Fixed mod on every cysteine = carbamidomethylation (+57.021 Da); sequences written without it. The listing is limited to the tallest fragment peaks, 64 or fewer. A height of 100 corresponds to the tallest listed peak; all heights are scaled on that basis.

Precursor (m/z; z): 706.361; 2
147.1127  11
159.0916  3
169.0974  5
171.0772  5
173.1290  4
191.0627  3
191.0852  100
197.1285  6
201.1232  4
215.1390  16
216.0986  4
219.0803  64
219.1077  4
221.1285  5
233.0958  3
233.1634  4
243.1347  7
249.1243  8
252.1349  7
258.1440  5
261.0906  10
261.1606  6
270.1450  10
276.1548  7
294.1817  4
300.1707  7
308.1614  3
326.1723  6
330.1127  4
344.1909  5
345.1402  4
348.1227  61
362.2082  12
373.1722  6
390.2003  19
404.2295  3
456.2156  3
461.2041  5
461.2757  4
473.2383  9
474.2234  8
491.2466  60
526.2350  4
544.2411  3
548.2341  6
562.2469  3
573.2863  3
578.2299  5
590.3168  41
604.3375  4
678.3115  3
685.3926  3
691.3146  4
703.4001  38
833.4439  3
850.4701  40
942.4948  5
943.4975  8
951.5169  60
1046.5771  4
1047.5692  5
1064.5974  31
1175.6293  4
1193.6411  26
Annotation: 147.11 is y1 +K | 276.15 is y2 +E | 390.20 is y3 +N | 491.25 is y4 +T | 590.32 is y5 +V | 703.40 is y6 +L | 850.47 is y7 +F | 951.52 is y8 +T | 1064.60 is y9 +L | 1193.64 is y10 +E | 219.08 is b2 +SM | 348.12 is b3 +E | 461.20 is b4 +L | 562.25 is b5 +T | 258.14 is y2-H2O | 373.17 is y3-NH3 | 473.24 is y4-H2O | 474.22 is y4-NH3 | 573.29 is y5-NH3 | 685.39 is y6-H2O | 833.44 is y7-NH3 | 1046.58 is y9-H2O | 1047.57 is y9-NH3 | 1175.63 is y10-H2O | 330.11 is b3-H2O | 544.24 is b5-H2O | 691.31 is b6-H2O | 191.09 is a2 | 173.13 is int VT-CO | 197.13 is int LT-H2O | 201.12 is int VT | 215.14 is int LT | 216.10 is int TN | 221.13 is int TF-CO | 233.10 is int ME-CO | 233.16 is int FL-CO | 243.13 is int EL | 249.12 is int TF | 261.09 is int ME | 261.16 is int FL | 345.14 is int TNE | 362.21 is int LTF | 461.28 is int TFLV
Match: SMELTFLVTNEK (99%)
Explained intensity: 88%
Bond coverage: 10 of 11
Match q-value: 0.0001

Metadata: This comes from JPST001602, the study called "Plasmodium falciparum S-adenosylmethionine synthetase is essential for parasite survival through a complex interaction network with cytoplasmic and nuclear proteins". Sample details: organism: Plasmodium falciparum; strain: NF54; extract: streptavidin pull-down of biotinylated proteins; method: nanoLC-MS/MS Orbitrap Exploris 480 DDA positive mode. Enzyme: trypsin. The fragmentation method was HCD.